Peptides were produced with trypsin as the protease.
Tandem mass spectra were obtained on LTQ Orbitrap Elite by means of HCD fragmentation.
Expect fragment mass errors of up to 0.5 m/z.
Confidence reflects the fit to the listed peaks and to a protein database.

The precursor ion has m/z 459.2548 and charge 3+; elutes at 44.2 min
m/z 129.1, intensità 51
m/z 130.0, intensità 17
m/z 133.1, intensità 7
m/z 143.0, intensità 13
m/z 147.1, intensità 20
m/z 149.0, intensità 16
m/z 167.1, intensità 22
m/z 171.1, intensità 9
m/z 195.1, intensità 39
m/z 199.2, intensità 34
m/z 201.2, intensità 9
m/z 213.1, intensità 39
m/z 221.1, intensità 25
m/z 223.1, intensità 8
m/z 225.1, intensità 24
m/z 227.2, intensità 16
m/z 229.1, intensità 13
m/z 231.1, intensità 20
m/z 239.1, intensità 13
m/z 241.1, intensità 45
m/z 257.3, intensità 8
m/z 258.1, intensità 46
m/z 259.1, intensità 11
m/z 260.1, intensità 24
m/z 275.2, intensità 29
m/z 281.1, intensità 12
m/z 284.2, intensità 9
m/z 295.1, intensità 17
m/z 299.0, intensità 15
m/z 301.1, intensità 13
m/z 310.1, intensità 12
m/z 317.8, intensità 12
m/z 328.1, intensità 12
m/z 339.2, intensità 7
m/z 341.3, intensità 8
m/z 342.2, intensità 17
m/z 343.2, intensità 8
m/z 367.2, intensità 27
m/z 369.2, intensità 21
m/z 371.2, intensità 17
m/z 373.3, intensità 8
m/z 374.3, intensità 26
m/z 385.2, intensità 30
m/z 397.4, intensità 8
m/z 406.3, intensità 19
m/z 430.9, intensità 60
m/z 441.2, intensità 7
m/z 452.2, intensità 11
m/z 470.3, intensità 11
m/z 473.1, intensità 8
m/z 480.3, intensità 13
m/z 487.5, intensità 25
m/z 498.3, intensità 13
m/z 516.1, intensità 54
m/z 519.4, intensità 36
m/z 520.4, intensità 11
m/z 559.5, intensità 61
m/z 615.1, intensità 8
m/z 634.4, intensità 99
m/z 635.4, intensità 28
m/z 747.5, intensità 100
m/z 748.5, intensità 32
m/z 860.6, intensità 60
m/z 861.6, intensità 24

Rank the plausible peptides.
EESGLLLDLMKK (confidence 0.99)

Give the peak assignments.
y_1 = 147.1, y_2 = 275.2, y_3 = 406.3, y_4 = 519.4, y_5 = 634.4, y_5^2 = 317.8, y_6 = 747.5, y_6^2 = 374.3, y_7 = 860.6, y_7^2 = 430.9, y_8^2 = 487.5, y_10^2 = 559.5, y_1-H2O = 129.1, b_2-H2O = 241.1, b_3-H2O = 328.1, b_4-H2O = 385.2, b_5-H2O = 498.3, a_2 = 231.1, y_9^2 or b_5 = 516.1, y_4 13C = 520.4, y_5 13C = 635.4, y_6 13C = 748.5, y_7 13C = 861.6

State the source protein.
Proposed homoserine kinase (Ccel_2140, B8I451, Ruminiclostridium cellulolyticum), residues 183 to 194.

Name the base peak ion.
The annotation at m/z 747.5 is y_6, which stands for the last 6 residues (LDLMKK), charge 1+.

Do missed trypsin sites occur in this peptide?
Missed cleavages: 1; C-terminal to K11.